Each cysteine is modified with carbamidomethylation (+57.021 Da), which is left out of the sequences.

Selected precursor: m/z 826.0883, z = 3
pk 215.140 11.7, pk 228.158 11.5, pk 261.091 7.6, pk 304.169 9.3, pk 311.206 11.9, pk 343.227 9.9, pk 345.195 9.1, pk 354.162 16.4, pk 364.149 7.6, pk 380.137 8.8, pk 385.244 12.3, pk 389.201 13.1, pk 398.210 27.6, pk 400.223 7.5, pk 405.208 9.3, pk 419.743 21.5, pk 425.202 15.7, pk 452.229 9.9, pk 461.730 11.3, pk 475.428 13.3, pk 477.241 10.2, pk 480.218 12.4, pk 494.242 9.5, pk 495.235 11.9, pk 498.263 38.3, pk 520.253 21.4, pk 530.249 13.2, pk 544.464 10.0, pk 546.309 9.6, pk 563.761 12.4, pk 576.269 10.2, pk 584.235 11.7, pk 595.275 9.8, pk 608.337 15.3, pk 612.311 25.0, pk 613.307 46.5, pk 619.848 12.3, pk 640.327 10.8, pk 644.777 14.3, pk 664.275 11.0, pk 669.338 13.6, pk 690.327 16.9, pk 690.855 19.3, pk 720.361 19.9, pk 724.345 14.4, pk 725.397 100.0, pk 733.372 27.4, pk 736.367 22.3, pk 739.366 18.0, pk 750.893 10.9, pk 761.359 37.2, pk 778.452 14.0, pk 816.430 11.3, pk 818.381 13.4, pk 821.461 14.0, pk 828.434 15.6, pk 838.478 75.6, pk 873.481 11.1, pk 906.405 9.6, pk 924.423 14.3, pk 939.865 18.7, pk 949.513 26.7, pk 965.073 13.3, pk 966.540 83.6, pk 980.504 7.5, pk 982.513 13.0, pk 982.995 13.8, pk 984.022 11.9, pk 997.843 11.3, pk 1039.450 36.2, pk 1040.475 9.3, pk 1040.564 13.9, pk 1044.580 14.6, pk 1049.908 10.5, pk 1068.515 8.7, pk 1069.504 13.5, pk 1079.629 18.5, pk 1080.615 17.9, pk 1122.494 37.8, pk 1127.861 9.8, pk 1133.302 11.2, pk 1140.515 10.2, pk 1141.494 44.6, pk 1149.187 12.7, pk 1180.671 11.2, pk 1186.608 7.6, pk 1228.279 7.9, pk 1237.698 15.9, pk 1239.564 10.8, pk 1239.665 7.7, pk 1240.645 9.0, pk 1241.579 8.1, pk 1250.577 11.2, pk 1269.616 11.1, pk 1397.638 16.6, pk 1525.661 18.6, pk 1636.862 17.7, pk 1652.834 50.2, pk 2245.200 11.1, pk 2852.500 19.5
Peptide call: LFHTN[+0.9840]FYDTVGTIQLINDHVK
Conf.: medium
Peak assignments:
| m/z | ion |
|---|---|
| 725.397 | y6 |
| 966.540 | y8 |
| 838.478 | y7 |
| 498.263 | y4 |
| 1122.494 | b9-18 |
| 761.359 | b6 |
| 1039.450 | b8 |
| 733.372 | a6 |
| 949.513 | y8-17 |
| 612.311 | y5 |
| 419.743 | y7^2+ |
| 1079.629 | y9 |
| 690.327 | b12-18^2+ |
| 1397.638 | b12 |
| 1237.698 | y11 |
| 924.423 | b7 |
| 821.461 | y7-17 |
| 480.218 | internal INDH |
| 1180.671 | y10 |
| 1239.564 | b10 |
| 1140.515 | b9 |
| 595.275 | y5-17 |
| 906.405 | b7-18 |
| 364.149 | internal TN[+0.9840]F |
| 980.504 | y17-18^2+ |
| 400.223 | internal GTIQ |

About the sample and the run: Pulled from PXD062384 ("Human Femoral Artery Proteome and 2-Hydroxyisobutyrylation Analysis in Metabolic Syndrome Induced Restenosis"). Biological source: Homo sapiens. The peptides result from digestion with trypsin. The data come from timsTOF Pro. The software merged each recognised isotope cluster into one peak at charge 1.